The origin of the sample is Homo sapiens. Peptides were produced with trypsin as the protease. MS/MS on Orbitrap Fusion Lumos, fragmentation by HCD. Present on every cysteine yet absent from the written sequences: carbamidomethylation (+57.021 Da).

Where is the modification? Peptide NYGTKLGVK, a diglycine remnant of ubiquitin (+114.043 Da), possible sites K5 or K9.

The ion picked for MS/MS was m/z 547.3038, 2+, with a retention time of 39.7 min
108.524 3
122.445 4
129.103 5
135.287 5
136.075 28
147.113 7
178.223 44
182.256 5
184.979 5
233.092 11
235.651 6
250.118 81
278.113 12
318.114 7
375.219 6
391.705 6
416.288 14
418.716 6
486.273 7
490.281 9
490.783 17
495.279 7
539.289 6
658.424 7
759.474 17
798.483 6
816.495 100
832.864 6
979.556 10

ion(s): y_1 at 147.113 and y_4 at 416.288 | fits: K5 | does not fit: K9. It sits on K5: NYGTK(+114.04)LGVK.

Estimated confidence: secure, 99%
Peaks accounted for: y_1-H2O at 129.103; immonium Y at 136.075; y_1 at 147.113; a_2 at 250.118; b_2 at 278.113; y_4 at 416.288; y_8++ at 490.281; y_5 at 658.424; y_6 at 759.474; y_7-H2O at 798.483; y_7 at 816.495; y_8 at 979.556